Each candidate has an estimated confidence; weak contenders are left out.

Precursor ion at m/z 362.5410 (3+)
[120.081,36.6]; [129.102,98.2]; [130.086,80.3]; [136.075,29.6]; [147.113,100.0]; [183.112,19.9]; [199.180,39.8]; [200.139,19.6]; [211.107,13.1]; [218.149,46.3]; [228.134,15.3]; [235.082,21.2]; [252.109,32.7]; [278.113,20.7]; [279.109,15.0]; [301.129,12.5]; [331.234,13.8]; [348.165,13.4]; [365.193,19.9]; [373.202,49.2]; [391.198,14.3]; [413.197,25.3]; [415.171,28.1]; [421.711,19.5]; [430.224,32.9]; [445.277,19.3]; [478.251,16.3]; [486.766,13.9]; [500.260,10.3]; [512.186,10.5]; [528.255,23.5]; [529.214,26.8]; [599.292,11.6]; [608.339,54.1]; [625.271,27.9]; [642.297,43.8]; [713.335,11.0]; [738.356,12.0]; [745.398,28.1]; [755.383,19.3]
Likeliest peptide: ILNHYNLAK
Certainty: 99%
Modifications: none
Formula: C50H80N14O13
Theoretical neutral mass: 1084.6029 Da
Precursor mass error: -1.6 ppm
Share of listed intensity explained: 77%
Bonds covered: 8 of 8
Order not shown by the fragments: none
Fragment annotation: y1 (147.11); y1-H2O (129.10); y1-NH3 (130.09); y5 (608.34); y6++ (373.20); y2 (218.15); a2 (199.18); y7++ (430.22); int(NH) (252.11); imm Y (136.08); int(NHY) (415.17); y6 (745.40); int(NHYN) (529.21); int(LNHY) (528.26); int(YN) (278.11); int(LNH) (365.19); y2-H2O (200.14); y7-NH3++ (421.71); y4 (445.28); b6 (755.38); y8-NH3++ (478.25); int(LN) (228.13); int(YNL) (391.20); y8++ (486.77); y3 (331.23); int(HY) (301.13); b6-NH3 (738.36)

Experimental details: Taxon: Marchantia polymorpha. Protein cleavage by trypsin. The spectra come from Orbitrap Exploris 480, and fragmentation was by HCD.